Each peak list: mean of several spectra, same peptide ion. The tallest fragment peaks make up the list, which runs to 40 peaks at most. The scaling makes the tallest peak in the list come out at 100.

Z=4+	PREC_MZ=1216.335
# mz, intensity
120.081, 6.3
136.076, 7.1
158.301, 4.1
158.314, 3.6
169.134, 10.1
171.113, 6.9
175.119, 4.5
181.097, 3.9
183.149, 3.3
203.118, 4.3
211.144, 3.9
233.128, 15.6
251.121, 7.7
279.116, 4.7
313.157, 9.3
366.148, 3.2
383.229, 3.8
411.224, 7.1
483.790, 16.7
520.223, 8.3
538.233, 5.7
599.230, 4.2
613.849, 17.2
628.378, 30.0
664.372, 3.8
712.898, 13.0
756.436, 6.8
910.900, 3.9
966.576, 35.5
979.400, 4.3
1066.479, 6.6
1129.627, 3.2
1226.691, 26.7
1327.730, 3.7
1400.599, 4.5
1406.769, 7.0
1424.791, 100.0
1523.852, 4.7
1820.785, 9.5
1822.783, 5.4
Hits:
- FMSTAM(ox)FYPC(cam)N(deam)YGYINHTLSLDGDPVDVLVPTPYPLQPGSVIR	45%
- FMSTAM(ox)FYPC(cam)NYGYIN(deam)HTLSLDGDPVDVLVPTPYPLQPGSVIR	45%
Positional isomers that this scan does not fully resolve.
Source protein: Inorganic pyrophosphatase (ppa, P0A7A9)
Residues: 45-87
Species: Escherichia coli
Peak identities (best match): 120.08 -> Imm-F, 136.08 -> Imm-Y, 175.12 -> y_1, 183.15 -> internal PL-CO, 211.14 -> internal PL, 251.12 -> a_2, 279.12 -> b_2, 366.15 -> b_3, 411.22 -> internal PVDV, 483.79 -> y_9 2+, 520.22 -> b_5-H2O, 538.23 -> b_5, 613.85 -> y_11 2+, 628.38 -> y_6, 664.37 -> y_12 2+, 712.90 -> y_13 2+, 756.44 -> y_7, 966.58 -> y_9, 1129.63 -> y_10, 1226.69 -> y_11, 1327.73 -> y_12, 1406.77 -> y_13-H2O, 1424.79 -> y_13, 1523.85 -> y_14

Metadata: This one is from Escherichia coli. Fragmentation was carried out by HCD.